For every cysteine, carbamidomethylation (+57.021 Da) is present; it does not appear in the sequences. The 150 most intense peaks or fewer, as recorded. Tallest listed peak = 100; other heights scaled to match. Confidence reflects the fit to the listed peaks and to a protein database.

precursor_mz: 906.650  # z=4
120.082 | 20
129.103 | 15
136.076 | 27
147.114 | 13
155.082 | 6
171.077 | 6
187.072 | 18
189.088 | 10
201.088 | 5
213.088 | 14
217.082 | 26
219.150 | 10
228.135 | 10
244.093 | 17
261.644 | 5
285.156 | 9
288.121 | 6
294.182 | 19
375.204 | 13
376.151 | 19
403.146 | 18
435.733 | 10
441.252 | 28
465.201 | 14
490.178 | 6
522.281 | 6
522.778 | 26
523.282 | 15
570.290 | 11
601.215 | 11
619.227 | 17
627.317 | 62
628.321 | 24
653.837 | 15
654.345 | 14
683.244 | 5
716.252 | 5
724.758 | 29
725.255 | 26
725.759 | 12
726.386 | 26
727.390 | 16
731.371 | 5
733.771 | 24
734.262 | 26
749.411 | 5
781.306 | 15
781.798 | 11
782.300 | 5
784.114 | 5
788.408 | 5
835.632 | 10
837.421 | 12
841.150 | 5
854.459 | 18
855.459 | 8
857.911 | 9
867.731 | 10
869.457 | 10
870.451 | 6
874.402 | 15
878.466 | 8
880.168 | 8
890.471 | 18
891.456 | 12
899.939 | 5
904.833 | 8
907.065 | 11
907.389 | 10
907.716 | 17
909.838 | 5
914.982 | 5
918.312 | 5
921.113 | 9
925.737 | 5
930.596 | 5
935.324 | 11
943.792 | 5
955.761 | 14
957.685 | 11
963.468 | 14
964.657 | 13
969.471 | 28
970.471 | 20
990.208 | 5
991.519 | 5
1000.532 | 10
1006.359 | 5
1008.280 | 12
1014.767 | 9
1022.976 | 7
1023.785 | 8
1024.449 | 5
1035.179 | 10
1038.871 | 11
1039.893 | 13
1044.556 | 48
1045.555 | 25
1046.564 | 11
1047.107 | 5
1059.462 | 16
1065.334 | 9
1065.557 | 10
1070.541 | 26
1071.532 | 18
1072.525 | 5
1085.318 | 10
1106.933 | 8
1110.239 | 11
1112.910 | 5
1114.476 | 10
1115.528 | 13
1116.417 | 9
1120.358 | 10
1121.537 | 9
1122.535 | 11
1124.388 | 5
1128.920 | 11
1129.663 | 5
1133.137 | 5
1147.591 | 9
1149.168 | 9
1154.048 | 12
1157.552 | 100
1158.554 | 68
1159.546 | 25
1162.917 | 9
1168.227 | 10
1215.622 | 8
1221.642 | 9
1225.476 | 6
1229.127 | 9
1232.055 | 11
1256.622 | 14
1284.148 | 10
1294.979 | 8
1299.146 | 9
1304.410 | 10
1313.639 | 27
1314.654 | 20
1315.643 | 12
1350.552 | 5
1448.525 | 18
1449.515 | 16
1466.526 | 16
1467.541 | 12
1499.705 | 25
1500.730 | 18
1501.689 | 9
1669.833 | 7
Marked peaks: y1+ (147.114) | y2+ (294.182) | y3+ (441.252) | y4+ (570.290) | y5+ (627.317) | y6+ (726.386) | y8+ (969.471) | y10+ (1157.552) | y11+ (1256.622) | y12+ (1313.639) | y14+ (1499.705) | y16+ (1669.833) | y17++ (899.939) | b2+ (217.082) | b3+ (288.121) | b4+ (403.146) | b5+ (490.178) | b6+ (619.227) | b9+ (935.324) | b14+ (1466.526) | y1-H2O+ (129.103) | y7-NH3+ (837.421) | y20-H2O++ (1070.541) | b6-H2O+ (601.215) | b9-NH3+ (918.312) | b11-NH3+ (1120.358) | b14-H2O+ (1448.525) | a2+ (189.088) | int(GLG) (228.135) | int(GEG) (244.093) | int(QVG) (285.156) | imm F (120.082) | y5+ iso1 (628.321) | y6+ iso1 (727.390) | y8+ iso1 (970.471) | y10+ iso1 (1158.554) | b14+ iso1 (1467.541)
Candidate: TDADSESDNSDNNTIFVQ[Deamidated]GLGEGVSTDQVGEFFK
Reliability: 40%
Other contenders: TDADSESDNSDN[Deamidated]NTIFVQGLGEGVSTDQVGEFFK [15%]; TDADSESDNSDNN[Deamidated]TIFVQGLGEGVSTDQVGEFFK [15%]; TDADSESDNSDNNTIFVQGLGEGVSTDQVGEFFK with an M+1 precursor [15%]
Source protein: TATA-binding protein-associated factor 2N (TAF15, Q92804); Observed mass: 3622.571 Da

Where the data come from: This sample is of Homo sapiens origin. Digestion enzyme: trypsin. The peptide ions were fragmented by HCD.